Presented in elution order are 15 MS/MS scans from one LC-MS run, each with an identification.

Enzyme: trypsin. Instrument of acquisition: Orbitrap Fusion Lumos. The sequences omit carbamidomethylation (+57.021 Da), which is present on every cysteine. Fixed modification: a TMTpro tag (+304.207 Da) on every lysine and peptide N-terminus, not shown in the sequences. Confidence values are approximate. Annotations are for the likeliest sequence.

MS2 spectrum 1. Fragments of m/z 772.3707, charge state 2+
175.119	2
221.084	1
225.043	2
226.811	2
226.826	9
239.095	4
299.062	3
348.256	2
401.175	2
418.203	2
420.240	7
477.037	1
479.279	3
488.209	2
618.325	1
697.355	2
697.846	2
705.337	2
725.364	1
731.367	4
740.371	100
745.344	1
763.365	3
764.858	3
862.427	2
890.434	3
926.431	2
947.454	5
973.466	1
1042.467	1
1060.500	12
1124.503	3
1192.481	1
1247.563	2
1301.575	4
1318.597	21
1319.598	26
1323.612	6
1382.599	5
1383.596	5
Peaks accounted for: 175.119 y1; 418.203 y4; 618.325 y6; 890.434 y9; 1124.503 y11; 420.240 b1; 926.431 b6; 401.175 y4-NH3; 488.209 y5-NH3; 973.466 y10-CH4SO; 1060.500 y11-CH4SO; 862.427 b6-CH4SO; 479.279 a2; 740.371 precursor-CH4SO^2; 763.365 precursor-H2O^2
ID: DSM[+15.9949]GQSLSGGER
Posterior probability: 90%

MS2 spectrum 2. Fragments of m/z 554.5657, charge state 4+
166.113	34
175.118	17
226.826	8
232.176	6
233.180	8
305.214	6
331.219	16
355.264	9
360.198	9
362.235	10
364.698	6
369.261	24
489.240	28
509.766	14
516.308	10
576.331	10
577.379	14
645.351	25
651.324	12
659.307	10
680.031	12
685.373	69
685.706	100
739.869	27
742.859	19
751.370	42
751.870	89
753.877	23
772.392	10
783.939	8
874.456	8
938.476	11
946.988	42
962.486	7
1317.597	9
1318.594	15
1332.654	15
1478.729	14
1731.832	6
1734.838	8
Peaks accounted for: 175.118 y1; 360.198 y3; 489.240 y4; 1478.729 y10; 739.869 y10^2; 369.261 b1^2; 305.214 tag ion
ID: KPNACKDEQGR
Posterior probability: 90%
Probable second peptide in the scan: GPGETQLETDRR, charge 3, m/z 554.96; its peaks: 331.219 y2; 516.308 b3; 645.351 b4; 874.456 b6; 1332.654 b10

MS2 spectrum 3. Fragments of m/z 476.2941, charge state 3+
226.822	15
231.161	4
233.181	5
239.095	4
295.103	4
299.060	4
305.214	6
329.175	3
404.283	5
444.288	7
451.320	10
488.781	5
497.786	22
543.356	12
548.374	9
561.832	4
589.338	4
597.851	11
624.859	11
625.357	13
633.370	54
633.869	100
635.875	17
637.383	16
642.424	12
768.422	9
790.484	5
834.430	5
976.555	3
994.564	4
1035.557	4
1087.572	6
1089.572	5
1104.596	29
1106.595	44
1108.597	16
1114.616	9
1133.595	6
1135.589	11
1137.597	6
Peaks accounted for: 451.320 y1; 637.383 y3; 768.422 y4; 231.161 b1^2; 790.484 b4; 976.555 b6; 488.781 b6^2; 543.356 b2-NH3; 642.424 b3-NH3; 305.214 tag ion
ID: RVVMGEK
Posterior probability: 90%

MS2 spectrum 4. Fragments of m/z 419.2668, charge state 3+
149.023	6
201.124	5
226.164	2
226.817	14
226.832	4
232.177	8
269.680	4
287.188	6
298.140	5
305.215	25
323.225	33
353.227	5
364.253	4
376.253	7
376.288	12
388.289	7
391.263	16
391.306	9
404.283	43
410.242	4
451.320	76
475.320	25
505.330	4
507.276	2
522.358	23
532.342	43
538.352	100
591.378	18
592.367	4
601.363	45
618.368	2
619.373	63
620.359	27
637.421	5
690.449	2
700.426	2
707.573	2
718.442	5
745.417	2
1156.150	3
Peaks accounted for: 451.320 y1; 226.164 y1^2; 538.352 y2; 269.680 y2^2; 637.421 y3; 404.283 b1; 475.320 b2; 532.342 b3; 619.373 b4; 718.442 b5; 601.363 b4-H2O; 700.426 b5-H2O; 376.288 a1; 591.378 a4; 690.449 a5; 305.215 tag ion
ID: VAGSVSK
Posterior probability: 99%

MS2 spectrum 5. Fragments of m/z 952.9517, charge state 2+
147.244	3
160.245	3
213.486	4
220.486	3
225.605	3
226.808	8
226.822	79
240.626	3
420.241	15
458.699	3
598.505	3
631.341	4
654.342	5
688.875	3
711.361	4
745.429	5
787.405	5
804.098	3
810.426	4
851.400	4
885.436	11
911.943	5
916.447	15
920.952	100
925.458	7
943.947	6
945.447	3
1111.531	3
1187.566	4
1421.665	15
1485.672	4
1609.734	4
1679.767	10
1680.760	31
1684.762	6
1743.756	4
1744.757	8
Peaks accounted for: 851.400 y8; 1485.672 y14; 420.241 b1; 654.342 b3; 711.361 b4; 810.426 b5; 925.458 b6; 1111.531 b8; 787.405 y8-CH4SO; 916.447 y9-CH4SO; 1187.566 y12-CH4SO; 1421.665 y14-CH4SO; 920.952 precursor-CH4SO^2; 943.947 precursor-H2O^2
ID: DYAGVDEGM[+15.9949]NGLSTR
Posterior probability: 90%

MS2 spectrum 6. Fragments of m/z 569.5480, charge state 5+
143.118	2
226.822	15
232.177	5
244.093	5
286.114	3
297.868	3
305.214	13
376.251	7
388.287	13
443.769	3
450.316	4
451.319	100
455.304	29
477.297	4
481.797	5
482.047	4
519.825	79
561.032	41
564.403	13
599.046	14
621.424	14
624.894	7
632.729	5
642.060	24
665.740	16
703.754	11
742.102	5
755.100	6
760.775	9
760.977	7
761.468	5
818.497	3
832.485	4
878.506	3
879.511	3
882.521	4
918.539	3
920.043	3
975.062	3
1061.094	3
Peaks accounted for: 451.319 y1; 564.403 y2; 621.424 y3; 376.251 b1; 477.297 b2; 455.304 b3^2; 519.825 b4^2; 624.894 b6^2; 561.032 b7^3; 599.046 b8^3; 642.060 b9^3; 665.740 b10^3; 703.754 b11^3; 760.775 b13^3; 832.485 y5-NH3; 244.093 int(NE); 286.114 int(NNG); 305.214 tag ion
ID: ATKEPIKNEANNGLK
Posterior probability: 99%

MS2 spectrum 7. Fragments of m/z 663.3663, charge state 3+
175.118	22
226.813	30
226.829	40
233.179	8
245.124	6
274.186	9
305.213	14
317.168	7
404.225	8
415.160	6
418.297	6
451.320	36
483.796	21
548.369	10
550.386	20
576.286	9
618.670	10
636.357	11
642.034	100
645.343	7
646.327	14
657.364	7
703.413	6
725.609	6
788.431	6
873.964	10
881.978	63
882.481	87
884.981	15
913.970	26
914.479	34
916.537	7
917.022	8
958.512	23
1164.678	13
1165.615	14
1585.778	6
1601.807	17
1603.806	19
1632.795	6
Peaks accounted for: 175.118 y1; 576.286 y5; 788.431 y7; 483.796 b3^2; 657.364 b6^2; 245.124 y2-NH3; 642.034 precursor-CH4SO^3; 305.213 tag ion
ID: KNDSM[+15.9949]LVGWASR
Posterior probability: 90%

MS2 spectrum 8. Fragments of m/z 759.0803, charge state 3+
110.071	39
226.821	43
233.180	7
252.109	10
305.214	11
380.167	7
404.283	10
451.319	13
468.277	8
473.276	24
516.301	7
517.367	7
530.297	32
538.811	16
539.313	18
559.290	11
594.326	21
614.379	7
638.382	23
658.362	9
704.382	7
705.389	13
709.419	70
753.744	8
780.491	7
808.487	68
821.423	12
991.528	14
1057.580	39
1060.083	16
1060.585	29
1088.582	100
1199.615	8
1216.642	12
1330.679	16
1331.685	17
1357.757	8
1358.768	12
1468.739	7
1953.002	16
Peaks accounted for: 559.290 y5; 658.362 y6; 821.423 y7; 991.528 y9; 1088.582 y10; 1216.642 y11; 1330.679 y12; 539.313 b2; 638.382 b3; 709.419 b4; 808.487 b5; 473.276 b6^2; 530.297 b7^2; 594.326 b8^2; 1199.615 y11-NH3; 780.491 a5; 252.109 int(HN); 380.167 int(HNQ); 110.071 imm(H); 305.214 tag ion; 1331.685 y12 iso1
ID: SFVAVHNQPGLYVGQQAR
Posterior probability: 99%

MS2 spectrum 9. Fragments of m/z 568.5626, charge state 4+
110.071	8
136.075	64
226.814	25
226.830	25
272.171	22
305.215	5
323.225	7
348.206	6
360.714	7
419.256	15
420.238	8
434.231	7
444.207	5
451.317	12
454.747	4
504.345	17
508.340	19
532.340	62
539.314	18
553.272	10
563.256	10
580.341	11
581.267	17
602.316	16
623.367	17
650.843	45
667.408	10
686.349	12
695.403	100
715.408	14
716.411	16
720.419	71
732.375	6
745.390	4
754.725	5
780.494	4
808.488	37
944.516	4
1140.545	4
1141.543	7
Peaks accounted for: 451.317 y1; 508.340 y2; 623.367 y3; 720.419 y4; 360.714 y4^2; 944.516 y6; 602.316 y9^2; 650.843 y10^2; 434.231 y10^3; 732.375 y11^2; 419.256 b2; 532.340 b3; 695.403 b4; 808.488 b5; 420.238 y5-H2O^2; 504.345 a3; 667.408 a4; 780.494 a5; 444.207 int(PSTAS); 581.267 int(PSTASH); 110.071 imm(H); 136.075 imm(Y); 305.215 tag ion
ID: GGIYLYPSTASHPDGK
Posterior probability: 99%

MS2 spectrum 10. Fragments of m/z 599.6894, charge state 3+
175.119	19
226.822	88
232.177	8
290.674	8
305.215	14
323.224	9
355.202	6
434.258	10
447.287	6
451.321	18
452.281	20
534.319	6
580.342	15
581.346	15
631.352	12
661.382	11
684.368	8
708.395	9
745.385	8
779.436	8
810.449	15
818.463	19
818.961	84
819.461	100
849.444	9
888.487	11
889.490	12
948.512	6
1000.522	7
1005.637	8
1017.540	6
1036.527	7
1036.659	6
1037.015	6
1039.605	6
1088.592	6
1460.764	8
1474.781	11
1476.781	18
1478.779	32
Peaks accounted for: 175.119 y1; 1005.637 y6; 434.258 b1; 661.382 b3; 849.444 b5; 948.512 b6; 305.215 tag ion
ID: ELNMGVLEKR
Posterior probability: 90%
Probable second peptide in the scan: FQQAQSGLSQALGR, charge 3, m/z 599.00; its peaks: 580.342 b2; 631.352 y6; 708.395 b3; 779.436 b4; 888.487 y9

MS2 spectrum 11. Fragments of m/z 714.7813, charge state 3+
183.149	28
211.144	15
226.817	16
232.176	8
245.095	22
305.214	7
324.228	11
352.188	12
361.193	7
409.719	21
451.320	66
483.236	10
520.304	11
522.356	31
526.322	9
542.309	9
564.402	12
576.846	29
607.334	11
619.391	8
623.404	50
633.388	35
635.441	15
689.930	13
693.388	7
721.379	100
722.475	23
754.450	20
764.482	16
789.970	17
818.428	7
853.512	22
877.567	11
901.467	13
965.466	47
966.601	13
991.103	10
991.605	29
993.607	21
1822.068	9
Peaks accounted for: 451.320 y1; 564.402 y2; 635.441 y3; 764.482 y4; 877.567 y5; 526.322 b4^2; 576.846 b5^2; 633.388 b6^2; 689.930 b7^2; 754.450 b8^2; 789.970 b9^2; 305.214 tag ion
ID: EKNATLIEAIK
Posterior probability: 99%
Probable second peptide in the scan: SQSNPM[+15.9949]PIIMVTAK, charge 3, m/z 714.40; its peaks: 520.304 b2; 522.356 y2; 607.334 b3; 623.404 y3; 721.379 b4; 722.475 y4; 818.428 b5; 853.512 y5; 965.466 b6; 966.601 y6

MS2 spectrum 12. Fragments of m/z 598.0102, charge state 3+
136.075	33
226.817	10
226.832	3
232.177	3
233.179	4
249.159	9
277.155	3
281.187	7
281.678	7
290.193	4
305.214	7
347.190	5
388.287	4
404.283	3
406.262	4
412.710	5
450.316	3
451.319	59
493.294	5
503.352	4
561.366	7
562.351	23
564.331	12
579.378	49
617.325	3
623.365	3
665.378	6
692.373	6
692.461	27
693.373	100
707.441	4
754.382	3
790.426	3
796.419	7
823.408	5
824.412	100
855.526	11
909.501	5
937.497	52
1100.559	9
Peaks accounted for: 451.319 y1; 579.378 y2; 290.193 y2^2; 692.461 y3; 855.526 y4; 406.262 b1; 493.294 b2; 564.331 b3; 693.373 b4; 824.412 b5; 937.497 b6; 1100.559 b7; 561.366 y2-H2O; 562.351 y2-NH3; 281.678 y2-NH3^2; 665.378 a4; 796.419 a5; 909.501 a6; 249.159 int(LY-CO); 277.155 int(LY); 136.075 imm(Y); 305.214 tag ion
ID: TSAEMLYLQK
Posterior probability: 99%

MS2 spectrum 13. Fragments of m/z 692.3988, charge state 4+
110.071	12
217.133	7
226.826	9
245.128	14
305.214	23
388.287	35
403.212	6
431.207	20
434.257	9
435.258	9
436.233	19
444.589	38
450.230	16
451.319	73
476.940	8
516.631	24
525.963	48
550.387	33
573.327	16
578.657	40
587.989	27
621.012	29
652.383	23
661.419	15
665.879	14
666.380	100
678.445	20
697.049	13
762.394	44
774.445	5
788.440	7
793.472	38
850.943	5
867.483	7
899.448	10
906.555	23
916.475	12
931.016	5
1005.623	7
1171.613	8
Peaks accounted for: 451.319 y1; 550.387 y2; 678.445 y3; 793.472 y4; 906.555 y5; 1005.623 y6; 434.257 b1; 762.394 b4; 899.448 b5; 450.230 b5^2; 666.380 b6^2; 444.589 b6^3; 476.940 b7^3; 788.440 b8^2; 525.963 b8^3; 587.989 b9^3; 931.016 b10^2; 621.012 b10^3; 697.049 b12^3; 661.419 y3-NH3; 217.133 int(PF-CO); 245.128 int(PF); 431.207 int(PFW); 110.071 imm(H); 305.214 tag ion
ID: EVNDHKPFWVIDQVK
Posterior probability: 99%

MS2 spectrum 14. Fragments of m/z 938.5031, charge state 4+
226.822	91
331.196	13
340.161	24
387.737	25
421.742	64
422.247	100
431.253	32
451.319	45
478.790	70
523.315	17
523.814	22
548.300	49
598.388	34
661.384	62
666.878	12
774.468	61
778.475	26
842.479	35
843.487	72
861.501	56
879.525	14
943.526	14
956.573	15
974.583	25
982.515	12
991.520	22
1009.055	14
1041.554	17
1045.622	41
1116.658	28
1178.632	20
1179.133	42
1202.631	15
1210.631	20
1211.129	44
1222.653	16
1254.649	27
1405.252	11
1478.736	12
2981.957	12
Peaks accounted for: 451.319 y1; 598.388 y2; 842.479 y4; 421.742 y4^2; 943.526 y5; 991.520 y15^2; 1210.631 y19^2; 548.300 b2; 661.384 b3; 774.468 b4; 861.501 b5; 974.583 b6; 1045.622 b7; 1116.658 b8; 778.475 y4-CH4SO; 879.525 y5-CH4SO; 982.515 y15-H2O^2; 1178.632 y19-CH4SO^2; 843.487 b5-H2O; 956.573 b6-H2O; 340.161 int(PNQ); 1179.133 y19-CH4SO^2 iso1; 1211.129 y19^2 iso1
ID: NELLSLAAQSPNQVTGVRPNGLEDTPM[+15.9949]FK
Posterior probability: 90%

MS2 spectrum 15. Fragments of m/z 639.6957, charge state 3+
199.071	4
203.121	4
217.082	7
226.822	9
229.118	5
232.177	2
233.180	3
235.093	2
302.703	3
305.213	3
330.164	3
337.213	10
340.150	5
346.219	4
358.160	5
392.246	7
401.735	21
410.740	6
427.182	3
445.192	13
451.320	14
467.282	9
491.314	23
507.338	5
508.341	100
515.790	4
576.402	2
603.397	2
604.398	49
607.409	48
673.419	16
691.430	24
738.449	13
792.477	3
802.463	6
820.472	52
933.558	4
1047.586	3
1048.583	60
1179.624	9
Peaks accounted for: 451.320 y1; 508.341 y2; 607.409 y3; 738.449 y4; 392.246 b1; 491.314 b2; 604.398 b3; 691.430 b4; 820.472 b5; 933.558 b6; 1048.583 b7; 1179.624 b8; 673.419 b4-H2O; 802.463 b5-H2O; 576.402 a3; 792.477 a5; 199.071 int(SE-H2O); 217.082 int(SE); 229.118 int(LD); 330.164 int(LSE); 340.150 int(ELD-H2O); 358.160 int(ELD); 445.192 int(SELD); 305.213 tag ion
ID: SVLSELDMMVGK
Posterior probability: 99%